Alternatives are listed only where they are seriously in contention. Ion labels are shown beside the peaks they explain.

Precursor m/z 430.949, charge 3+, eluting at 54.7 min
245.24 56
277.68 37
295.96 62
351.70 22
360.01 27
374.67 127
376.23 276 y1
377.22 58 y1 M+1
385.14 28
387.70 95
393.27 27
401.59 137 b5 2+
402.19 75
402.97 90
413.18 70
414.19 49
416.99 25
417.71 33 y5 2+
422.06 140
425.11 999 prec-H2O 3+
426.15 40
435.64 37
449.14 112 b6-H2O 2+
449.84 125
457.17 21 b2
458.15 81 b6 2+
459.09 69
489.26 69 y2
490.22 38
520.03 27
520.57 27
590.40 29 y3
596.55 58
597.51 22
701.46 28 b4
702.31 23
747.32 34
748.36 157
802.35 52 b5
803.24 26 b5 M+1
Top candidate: [TMT6plex]-NIPFTLK[TMT6plex] (probable)
From protein: 3-hydroxy-5-phosphonooxypentane-2,4-dione thiolase (lsrF, Q8XAZ1); Organism: Escherichia coli; Residues whose order the peaks leave open: N1-I2, P3-F4

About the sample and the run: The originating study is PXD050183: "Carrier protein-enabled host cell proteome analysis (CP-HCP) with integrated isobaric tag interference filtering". The biological material was derived from Escherichia coli. Experimental condition: strain: DH5-alpha; material: cell lysate digest; medium: LB broth. The protein sample was treated with trypsin for digestion. The peptide ions were fragmented by CID; the mass spectrometer was Orbitrap Fusion. Fragment m/z values are accurate only to about 0.5.